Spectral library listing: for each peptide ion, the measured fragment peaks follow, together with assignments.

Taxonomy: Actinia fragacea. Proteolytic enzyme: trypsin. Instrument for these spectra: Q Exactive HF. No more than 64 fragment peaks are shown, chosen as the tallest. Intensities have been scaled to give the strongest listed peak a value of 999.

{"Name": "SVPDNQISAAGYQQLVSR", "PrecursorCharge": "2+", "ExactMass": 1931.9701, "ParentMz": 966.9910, "msms": [[102.055,24],[129.102,23],[159.091,23],[159.112,100,"a2"],[175.118,68,"y1"],[187.107,39,"b2"],[213.086,79,"internal PD"],[216.098,33],[230.113,22,"internal SAA"],[234.123,28],[243.108,66,"internal NQ"],[262.118,51],[262.150,135,"y2"],[327.129,183,"internal PDN"],[344.155,85],[361.218,95,"y3"],[426.162,27],[427.193,58],[437.178,25],[438.160,58],[444.169,28],[455.187,505,"internal PDNQ"],[474.302,48,"y4"],[523.249,51],[540.275,80],[551.244,93],[568.271,221,"internal PDNQI"],[602.360,55,"y5"],[623.276,40,"b6-H2O"],[624.266,30,"b6-NH3"],[637.290,27],[638.274,25],[641.287,24,"b6"],[655.300,58,"internal PDNQIS"],[708.329,25],[709.311,28],[726.335,39],[730.419,89,"y6"],[797.377,44],[805.379,48],[854.379,27],[865.429,88,"y16-NH3 2+"],[873.939,159,"y16 2+"],[874.440,207,"y16 2+ isotope"],[893.477,70,"y7"],[937.420,22],[950.503,438,"y8"],[1021.540,364,"y9"],[1092.577,253,"y10"],[1126.476,35],[1162.584,26,"y11-NH3"],[1179.609,999,"y11"],[1180.459,29],[1193.000,25],[1228.516,27],[1274.675,25,"y12-H2O"],[1279.531,23],[1292.694,300,"y12"],[1420.739,65,"y13"],[1535.787,31],[1650.815,33],[1655.688,27],[1746.865,55,"y16"],[1792.739,38]]}
Chance of being right: 0.99

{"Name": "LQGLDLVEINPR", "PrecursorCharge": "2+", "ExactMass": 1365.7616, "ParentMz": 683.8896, "msms": [[101.071,89,"imm. Q"],[116.016,111],[120.081,242],[129.102,116],[131.118,303],[133.043,118],[136.075,241],[147.113,67],[157.097,186],[157.133,68],[169.060,129],[169.133,110],[171.149,66],[173.128,71],[175.054,93],[175.119,102,"y1"],[179.048,295],[203.048,210],[205.099,185],[212.102,99],[225.123,151,"b2-NH3"],[242.149,363,"b2"],[245.075,258],[245.131,64],[260.070,110],[266.080,307],[272.171,131,"y2"],[279.133,246],[288.203,88],[292.128,148],[299.170,287,"b3"],[303.783,145],[327.110,70],[327.130,99],[358.159,97],[379.143,61],[384.259,76],[386.213,74,"y3"],[397.171,62],[407.137,88],[408.192,83],[462.201,87],[499.296,183,"y4"],[541.243,66],[568.277,216],[597.274,96],[618.339,105,"y11-H2O 2+"],[628.339,344,"y5"],[674.344,67],[710.355,122],[727.406,300,"y6"],[809.418,66],[840.491,274,"y7"],[844.450,79],[845.451,109],[924.444,91],[955.518,403,"y8"],[1007.512,79],[1008.510,174],[1038.484,165],[1068.599,125,"y9"],[1125.624,999,"y10"],[1135.540,230],[1236.658,79,"y11-NH3"]]}
Chance of being right: 0.99

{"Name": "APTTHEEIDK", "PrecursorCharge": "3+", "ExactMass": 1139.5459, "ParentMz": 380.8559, "msms": [[101.071,113],[101.742,79],[102.055,334,"imm. E"],[110.071,442,"imm. H"],[111.954,83],[114.953,90],[120.080,179],[129.102,999,"y1-H2O"],[129.971,101],[130.086,557,"y1-NH3"],[133.584,83],[136.075,207],[141.101,227,"a2"],[147.112,687,"y1"],[154.514,85],[169.096,107,"b2"],[171.112,151],[172.414,86],[173.127,159],[175.118,150],[192.628,79],[195.290,89],[205.113,298],[210.001,615],[221.207,105],[256.320,91],[258.143,136],[262.138,331,"y2"],[278.923,89],[311.588,92],[342.457,87],[348.152,167],[357.176,459,"y9 3+"],[385.685,308,"y6 2+"],[389.646,110],[391.195,100],[427.706,113],[436.209,165,"y7 2+"],[486.733,180,"y8 2+"],[633.304,207,"y5"],[695.289,108],[728.187,92],[770.361,183,"y6"],[853.388,119],[871.410,131,"y7"],[948.184,103],[1084.326,110]]}
Chance of being right: 0.99